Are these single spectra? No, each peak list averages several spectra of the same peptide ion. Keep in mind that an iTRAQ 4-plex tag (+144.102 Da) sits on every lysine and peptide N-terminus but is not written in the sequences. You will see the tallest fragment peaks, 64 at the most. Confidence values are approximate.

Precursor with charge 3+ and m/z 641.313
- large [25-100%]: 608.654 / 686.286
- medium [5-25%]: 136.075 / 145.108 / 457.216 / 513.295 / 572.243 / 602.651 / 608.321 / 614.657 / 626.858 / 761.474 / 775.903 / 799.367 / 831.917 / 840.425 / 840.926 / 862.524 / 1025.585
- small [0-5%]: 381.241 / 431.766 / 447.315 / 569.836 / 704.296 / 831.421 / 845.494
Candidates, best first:
#1 EGGS[Phospho]DNIYTSNIKR	99%
Modified residues: phosphorylation on S4; Intensity explained: 78%; Backbone bonds with an ion: 6 of 13; Residues whose order the peaks leave open: E1-D5, S10-I12, K13-R14
Annotated peaks:
136.075,immonium Y
145.108,intact tag
381.241,y5²⁺
431.766,y6²⁺
447.315,y2
457.216,b4-H3PO4
513.295,y7²⁺
569.836,y8²⁺
572.243,b5-H3PO4
608.654,precursor-H3PO4³⁺
626.858,y9²⁺
686.286,b6-H3PO4
761.474,y5
775.903,y13-H3PO4²⁺
799.367,b7-H3PO4
845.494,y6-NH3
862.524,y6
1025.585,y7

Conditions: Species: Plasmodium falciparum. The technique used to fragment the peptides was HCD.